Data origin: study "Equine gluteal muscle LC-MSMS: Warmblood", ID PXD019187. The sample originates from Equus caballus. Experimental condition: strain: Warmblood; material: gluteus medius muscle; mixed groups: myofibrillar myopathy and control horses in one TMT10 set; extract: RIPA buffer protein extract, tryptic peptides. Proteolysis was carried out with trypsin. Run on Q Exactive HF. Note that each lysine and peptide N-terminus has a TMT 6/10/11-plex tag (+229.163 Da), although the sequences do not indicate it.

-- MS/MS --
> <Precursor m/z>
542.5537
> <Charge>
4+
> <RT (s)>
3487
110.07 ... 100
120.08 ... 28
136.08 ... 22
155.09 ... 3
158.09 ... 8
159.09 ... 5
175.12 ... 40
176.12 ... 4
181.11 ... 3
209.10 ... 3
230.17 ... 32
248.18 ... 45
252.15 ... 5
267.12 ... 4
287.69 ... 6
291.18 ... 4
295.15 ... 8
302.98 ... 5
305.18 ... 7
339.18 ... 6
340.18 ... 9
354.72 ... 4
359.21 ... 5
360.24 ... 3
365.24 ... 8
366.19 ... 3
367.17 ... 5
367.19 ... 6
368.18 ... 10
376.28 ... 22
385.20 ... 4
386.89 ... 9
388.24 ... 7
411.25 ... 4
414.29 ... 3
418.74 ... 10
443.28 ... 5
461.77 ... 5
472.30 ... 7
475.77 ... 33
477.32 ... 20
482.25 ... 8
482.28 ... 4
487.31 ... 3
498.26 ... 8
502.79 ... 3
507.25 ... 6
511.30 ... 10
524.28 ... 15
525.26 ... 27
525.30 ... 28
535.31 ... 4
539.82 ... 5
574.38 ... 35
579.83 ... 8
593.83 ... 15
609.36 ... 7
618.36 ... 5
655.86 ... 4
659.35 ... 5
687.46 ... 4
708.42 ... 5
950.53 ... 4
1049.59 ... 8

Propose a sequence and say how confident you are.
ELHVQNVHMYLPTK - confident, 99%

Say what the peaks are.
110.07 is immonium H; 136.08 is immonium Y; 230.17 is cleaved tag; 287.69 is y3^2+; 305.18 is b3^2+; 354.72 is b4^2+; 359.21 is b1; 368.18 is int. VHM; 376.28 is y1; 418.74 is b5^2+; 472.30 is b2; 475.77 is b6^2+; 477.32 is y2; 482.28 is y6-H2O^2+; 525.30 is b7^2+; 574.38 is y3; 593.83 is b8^2+; 609.36 is b3; 659.35 is b9^2+; 687.46 is y4; 708.42 is b4; 950.53 is b6; 1049.59 is b7